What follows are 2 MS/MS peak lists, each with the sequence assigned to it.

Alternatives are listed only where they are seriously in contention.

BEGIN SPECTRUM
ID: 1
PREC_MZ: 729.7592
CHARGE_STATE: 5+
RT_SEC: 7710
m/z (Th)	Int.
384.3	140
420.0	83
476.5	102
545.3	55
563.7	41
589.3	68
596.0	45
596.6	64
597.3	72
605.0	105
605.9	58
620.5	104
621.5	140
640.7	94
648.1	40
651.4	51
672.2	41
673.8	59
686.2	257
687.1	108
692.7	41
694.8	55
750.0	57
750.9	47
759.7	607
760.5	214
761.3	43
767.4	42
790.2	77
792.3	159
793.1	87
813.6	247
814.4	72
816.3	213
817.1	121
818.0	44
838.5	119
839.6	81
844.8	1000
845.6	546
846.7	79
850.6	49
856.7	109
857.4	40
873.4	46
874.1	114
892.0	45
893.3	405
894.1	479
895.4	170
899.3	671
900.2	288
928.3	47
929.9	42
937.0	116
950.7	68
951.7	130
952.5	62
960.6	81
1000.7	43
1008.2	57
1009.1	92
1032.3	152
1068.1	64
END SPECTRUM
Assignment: FQSSAVM[+15.9949]ALQEACEAYLVGLFEDTNLCAIHAKR
ID confidence: 90%
Identified fragments: 621.5 (y11 2+), 686.2 (y12 2+), 759.7 (y13 2+), 816.3 (y14 2+), 844.8 (y15 2+), 894.1 (y16 2+), 950.7 (y17 2+), 1032.3 (y18 2+), 937.0 (y25 3+), 960.6 (y26 3+), 620.5 (b6), 767.4 (b7), 838.5 (b8), 420.0 (b8 2+), 951.7 (b9), 476.5 (b9 2+), 1008.2 (b19 2+), 839.6 (b8 13C), 952.5 (b9 13C)

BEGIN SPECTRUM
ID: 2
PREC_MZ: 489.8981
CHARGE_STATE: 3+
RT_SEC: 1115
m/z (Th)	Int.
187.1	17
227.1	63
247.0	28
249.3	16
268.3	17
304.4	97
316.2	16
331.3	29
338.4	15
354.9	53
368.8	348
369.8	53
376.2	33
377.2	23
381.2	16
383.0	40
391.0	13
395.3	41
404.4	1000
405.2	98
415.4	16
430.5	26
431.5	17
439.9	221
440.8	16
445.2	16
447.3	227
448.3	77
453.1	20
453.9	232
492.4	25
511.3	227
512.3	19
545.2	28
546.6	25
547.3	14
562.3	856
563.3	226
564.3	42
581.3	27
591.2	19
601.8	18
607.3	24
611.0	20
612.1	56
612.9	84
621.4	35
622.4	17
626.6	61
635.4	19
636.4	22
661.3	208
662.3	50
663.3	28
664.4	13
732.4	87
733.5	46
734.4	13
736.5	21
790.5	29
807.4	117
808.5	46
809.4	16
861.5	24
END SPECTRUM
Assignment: M[+15.9949]VAEAGSM[+15.9949]PAASSVK
ID confidence: 90%
Share of listed intensity explained: 37%
Identified fragments: 562.3 (y6), 511.3 (y11 2+), 247.0 (b2), 453.9 (b9 2+), 447.3 (b4 or y9 2+), 661.3 (b14 2+ or y14 2+), 563.3 (y6 13C)

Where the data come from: The sample material stems from Homo sapiens. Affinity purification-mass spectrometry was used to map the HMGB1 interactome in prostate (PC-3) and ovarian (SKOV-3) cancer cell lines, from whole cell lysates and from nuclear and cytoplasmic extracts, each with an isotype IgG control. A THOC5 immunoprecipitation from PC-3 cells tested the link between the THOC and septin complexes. Conditions of this sample: material: cancer cells. Protease for the digest: trypsin. Fragmentation by CID; spectra measured on LTQ Orbitrap Velos. Expect fragment mass errors of up to 0.5 m/z.